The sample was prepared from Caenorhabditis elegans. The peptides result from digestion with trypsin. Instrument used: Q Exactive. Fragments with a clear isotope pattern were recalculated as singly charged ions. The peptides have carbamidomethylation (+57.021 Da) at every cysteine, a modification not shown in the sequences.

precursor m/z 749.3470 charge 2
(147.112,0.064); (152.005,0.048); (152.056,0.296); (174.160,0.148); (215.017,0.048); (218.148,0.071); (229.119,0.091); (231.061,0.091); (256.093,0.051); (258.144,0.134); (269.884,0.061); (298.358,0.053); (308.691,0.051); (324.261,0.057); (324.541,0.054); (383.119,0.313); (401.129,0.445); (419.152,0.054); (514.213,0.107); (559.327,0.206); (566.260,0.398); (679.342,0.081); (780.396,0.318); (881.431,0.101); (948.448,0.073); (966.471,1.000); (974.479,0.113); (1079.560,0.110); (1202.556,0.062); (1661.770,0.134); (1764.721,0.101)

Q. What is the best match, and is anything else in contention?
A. DDTSIWTLSTCAK
Match confidence: high

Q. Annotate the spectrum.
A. 147.112 y(1) +K | 218.148 y(2) +A | 566.260 y(5) +STC | 679.342 y(6) +L | 780.396 y(7) +T | 966.471 y(8) +W | 1079.560 y(9) +I | 231.061 b(2) +DD | 948.448 y(8)-H2O | 401.129 b(4)-H2O | 514.213 b(5)-H2O

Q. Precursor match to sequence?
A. Error in ppm: -1.5 (calculated m/z 749.3481).

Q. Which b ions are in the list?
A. b2.

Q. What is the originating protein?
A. SUMO-activating enzyme subunit uba-2 (uba-2, Q9NAN1), residues 299 to 311.

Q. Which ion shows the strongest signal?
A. That's y(8) at m/z 966.471, in other words the last 8 residues (WTLSTCAK), charge 1+.